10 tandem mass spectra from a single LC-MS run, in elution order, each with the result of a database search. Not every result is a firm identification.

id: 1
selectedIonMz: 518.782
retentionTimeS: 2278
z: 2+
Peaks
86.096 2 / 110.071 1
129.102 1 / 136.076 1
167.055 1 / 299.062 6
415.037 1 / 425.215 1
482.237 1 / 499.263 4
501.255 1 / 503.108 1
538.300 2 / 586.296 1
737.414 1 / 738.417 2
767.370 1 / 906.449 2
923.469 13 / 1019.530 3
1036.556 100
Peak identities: -
Putative peptide: unassigned

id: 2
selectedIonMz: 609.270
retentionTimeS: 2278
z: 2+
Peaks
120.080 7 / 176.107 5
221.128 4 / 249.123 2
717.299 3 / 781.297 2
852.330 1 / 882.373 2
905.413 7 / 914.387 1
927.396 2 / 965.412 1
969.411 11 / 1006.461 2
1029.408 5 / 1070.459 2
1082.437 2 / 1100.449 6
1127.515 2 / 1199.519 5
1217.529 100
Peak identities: 1217.529 prec | 969.411 y9 | 120.080 Imm-F | 905.413 y9-CH4SO | 1100.449 b10 | 1029.408 b9 | 221.128 a2 | 1070.459 y10 | 1006.461 y10-CH4SO | 249.123 b2 | 882.373 y8 | 1082.437 b10-H2O | 965.412 b9-CH4SO | 914.387 b8
Putative peptide: FTSSM(ox)RGMDAV [about even, 50%]; FTSSMRGM(ox)DAV [about even, 45%]
The fragments leave the site open.

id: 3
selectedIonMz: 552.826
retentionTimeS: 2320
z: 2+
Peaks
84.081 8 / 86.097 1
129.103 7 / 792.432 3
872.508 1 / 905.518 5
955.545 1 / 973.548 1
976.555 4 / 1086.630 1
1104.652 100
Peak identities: 1104.652 prec | 84.081 Imm-K-NH3 | 905.518 y9 | 976.555 y10 | 792.432 y8 | 872.508 b9 | 973.548 b10 | 86.097 Imm-L/I | 955.545 b10-H2O
Putative peptide: KALGGKGPYTL [highly likely, 90%]
Theoretical neutral mass: 1103.6339 Da | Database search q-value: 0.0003

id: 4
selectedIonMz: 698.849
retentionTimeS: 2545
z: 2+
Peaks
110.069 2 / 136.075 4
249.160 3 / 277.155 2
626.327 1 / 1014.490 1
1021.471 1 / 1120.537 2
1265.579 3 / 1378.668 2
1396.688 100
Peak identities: 1396.688 prec | 136.075 Imm-Y | 249.160 a2 | 1120.537 y10 | 277.155 b2 | 1014.490 b9 | 1021.471 y9 | 626.327 y6
Putative peptide: YLVEEHGSVHNL [highly likely, 90%]
Theoretical neutral mass: 1395.6783 Da | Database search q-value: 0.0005

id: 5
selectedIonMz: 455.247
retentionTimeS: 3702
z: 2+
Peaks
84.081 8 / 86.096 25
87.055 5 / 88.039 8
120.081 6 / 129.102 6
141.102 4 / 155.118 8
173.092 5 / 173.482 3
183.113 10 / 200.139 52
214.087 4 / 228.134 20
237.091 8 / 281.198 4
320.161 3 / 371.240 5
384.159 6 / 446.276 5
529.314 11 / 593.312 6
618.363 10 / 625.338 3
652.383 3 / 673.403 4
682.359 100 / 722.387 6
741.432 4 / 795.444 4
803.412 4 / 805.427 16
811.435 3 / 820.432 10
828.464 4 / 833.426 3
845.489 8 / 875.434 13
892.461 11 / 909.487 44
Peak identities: 682.359 y6 | 200.139 a2 | 909.487 prec | 86.096 Imm-L/I | 228.134 b2 | 618.363 y6-CH4SO | 820.432 b7 | 237.091 y2 | 84.081 Imm-K-NH3 | 120.081 Imm-F | 384.159 y3 | 87.055 a1 | 173.092 y2-CH4SO | 446.276 GKLF internal | 795.444 y7 | 673.403 b6 | 803.412 b7-NH3 | 320.161 y3-CH4SO | 625.338 y5
Putative peptide: NLGKLFM(ox)A [almost certain, 99%]
Theoretical neutral mass: 908.4790 Da | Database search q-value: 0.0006

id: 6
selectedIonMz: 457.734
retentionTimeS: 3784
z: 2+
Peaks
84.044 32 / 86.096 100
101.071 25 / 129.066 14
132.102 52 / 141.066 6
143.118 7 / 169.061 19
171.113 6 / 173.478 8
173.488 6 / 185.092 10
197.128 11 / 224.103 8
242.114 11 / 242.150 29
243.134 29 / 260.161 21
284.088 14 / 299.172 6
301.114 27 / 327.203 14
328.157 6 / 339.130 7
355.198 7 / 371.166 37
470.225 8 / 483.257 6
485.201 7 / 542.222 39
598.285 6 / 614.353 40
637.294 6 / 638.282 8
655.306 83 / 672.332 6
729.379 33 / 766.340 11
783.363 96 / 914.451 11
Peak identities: 86.096 Imm-L/I | 783.363 b8 | 655.306 b7 | 132.102 y1 | 614.353 y6 | 542.222 b6 | 729.379 y7 | 84.044 Imm-Q-NH3 | 243.134 y2-NH3 | 242.150 y2-H2O | 301.114 b3 | 101.071 Imm-Q | 260.161 y2 | 169.061 b2-NH3 | 284.088 b3-NH3 | 242.114 PSG internal | 766.340 b8-NH3 | 185.092 PS internal | 224.103 PSG-H2O internal | 638.282 b7-NH3 | 143.118 GL-CO internal | 355.198 PSGL internal | 485.201 b5 | 299.172 GLQ internal | 483.257 PSGLQ internal | 637.294 b7-H2O | 171.113 GL internal
Putative peptide: GQDPSGLQL [almost certain, 99%]
Theoretical neutral mass: 913.4505 Da | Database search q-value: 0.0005

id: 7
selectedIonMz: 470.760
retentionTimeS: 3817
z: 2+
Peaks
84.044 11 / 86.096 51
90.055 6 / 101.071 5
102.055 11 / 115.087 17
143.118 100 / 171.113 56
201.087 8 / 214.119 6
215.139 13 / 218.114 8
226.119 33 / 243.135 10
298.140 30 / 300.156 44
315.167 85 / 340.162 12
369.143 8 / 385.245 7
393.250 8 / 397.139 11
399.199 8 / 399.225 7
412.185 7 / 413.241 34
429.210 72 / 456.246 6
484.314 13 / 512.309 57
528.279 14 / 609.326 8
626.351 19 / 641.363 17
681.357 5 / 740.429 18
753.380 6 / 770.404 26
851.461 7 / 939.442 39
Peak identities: 143.118 a2 | 315.167 y3 | 429.210 y4 | 512.309 b5 | 171.113 b2 | 86.096 Imm-L/I | 300.156 b3 | 413.241 b4 | 226.119 PQ internal | 298.140 y3-NH3 | 770.404 y7 | 626.351 b6 | 641.363 y6 | 528.279 y5 | 215.139 LE-CO internal | 484.314 a5 | 340.162 NPQ internal | 102.055 Imm-E | 84.044 Imm-E-H2O | 243.135 LE internal | 218.114 y2 | 201.087 y2-NH3 | 609.326 b6-NH3 | 412.185 y4-NH3 | 851.461 b8 | 385.245 a4 | 90.055 y1 | 456.246 EIVN internal | 753.380 y7-NH3 | 214.119 VN internal | 101.071 Imm-Q
Putative peptide: GLEIVNPQA [almost certain, 99%]
Theoretical neutral mass: 939.5025 Da | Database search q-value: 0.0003

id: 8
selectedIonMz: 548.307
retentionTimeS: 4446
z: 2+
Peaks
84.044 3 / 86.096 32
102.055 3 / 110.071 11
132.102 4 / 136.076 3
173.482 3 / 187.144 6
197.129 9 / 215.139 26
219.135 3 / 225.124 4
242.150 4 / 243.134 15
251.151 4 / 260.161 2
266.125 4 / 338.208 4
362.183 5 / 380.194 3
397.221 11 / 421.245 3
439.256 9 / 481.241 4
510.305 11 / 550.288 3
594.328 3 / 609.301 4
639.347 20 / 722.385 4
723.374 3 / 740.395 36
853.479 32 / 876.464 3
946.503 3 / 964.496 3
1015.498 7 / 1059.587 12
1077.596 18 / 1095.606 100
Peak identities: 1095.606 prec | 740.395 y6 | 86.096 Imm-L/I | 853.479 y7 | 215.139 a2 | 639.347 y5 | 243.134 b2 | 397.221 y3 | 110.071 Imm-H | 510.305 y4 | 439.256 b4-H2O | 338.208 b3-H2O | 251.151 LH internal | 266.125 HQ internal | 722.385 y6-H2O | 225.124 b2-H2O | 242.150 y2-H2O | 132.102 y1 | 481.241 TELH internal | 723.374 y6-NH3 | 380.194 y3-NH3 | 84.044 Imm-E-H2O | 946.503 b8-H2O | 102.055 a1 | 260.161 y2
Putative peptide: ELLTELHQL [almost certain, 99%]
Theoretical neutral mass: 1094.5972 Da | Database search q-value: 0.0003

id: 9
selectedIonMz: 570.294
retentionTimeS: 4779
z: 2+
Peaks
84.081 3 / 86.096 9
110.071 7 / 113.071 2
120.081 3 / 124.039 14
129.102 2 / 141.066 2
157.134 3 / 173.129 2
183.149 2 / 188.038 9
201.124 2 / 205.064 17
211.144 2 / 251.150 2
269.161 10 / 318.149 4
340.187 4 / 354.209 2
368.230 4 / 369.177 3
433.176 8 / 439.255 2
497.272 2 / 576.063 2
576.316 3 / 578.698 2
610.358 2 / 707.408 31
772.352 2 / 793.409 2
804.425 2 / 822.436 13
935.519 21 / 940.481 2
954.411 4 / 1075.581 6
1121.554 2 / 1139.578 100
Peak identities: 1139.578 prec | 707.408 y6 | 935.519 y8 | 205.064 b2 | 822.436 y7 | 269.161 y2 | 86.096 Imm-L/I | 433.176 b4 | 110.071 Imm-H | 318.149 b3 | 340.187 PLE internal | 368.230 y3 | 576.316 PLEVH internal | 369.177 b4-CH4SO | 354.209 y6^2 | 141.066 b2-CH4SO | 497.272 y4 | 251.150 y2-H2O | 183.149 PL-CO internal | 804.425 y7-H2O | 772.352 b7 | 610.358 y5 | 439.255 LDPL internal | 211.144 PL internal
Putative peptide: GM(ox)LDPLEVHL [almost certain, 99%]
Theoretical neutral mass: 1138.5692 Da | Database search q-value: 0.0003

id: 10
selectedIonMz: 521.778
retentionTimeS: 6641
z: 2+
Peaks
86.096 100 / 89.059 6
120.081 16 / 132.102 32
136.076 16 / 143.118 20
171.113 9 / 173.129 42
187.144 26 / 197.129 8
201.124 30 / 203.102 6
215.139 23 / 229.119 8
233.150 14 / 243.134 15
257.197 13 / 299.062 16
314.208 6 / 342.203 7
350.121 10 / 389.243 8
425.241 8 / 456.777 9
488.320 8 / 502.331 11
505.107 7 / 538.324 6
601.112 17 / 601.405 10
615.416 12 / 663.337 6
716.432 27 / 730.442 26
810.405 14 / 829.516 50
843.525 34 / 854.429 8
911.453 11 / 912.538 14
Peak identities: 86.096 Imm-L/I | 132.102 y1 | 215.139 y2-H2O | 143.118 a2 | 136.076 Imm-Y | 120.081 Imm-F | 233.150 y2 | 810.405 b7 | 911.453 b8 | 171.113 b2 | 854.429 y7-H2O | 663.337 b6
Putative peptide: GLYSELFTL [almost certain, 99%]
Theoretical neutral mass: 1041.5383 Da | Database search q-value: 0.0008

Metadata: The sample was sourced from Homo sapiens. The sample: run type: fraction series; strain: SK-N-MC expressing HLA-A*02:01; material: cells; health: Ewing sarcoma; treatment: untreated; extract: HLA class I peptides (bb7.2 immunoprecipitation); fraction: 7. The peptides went into the measurement without being digested by a protease. Mass spectrometer: Orbitrap Fusion.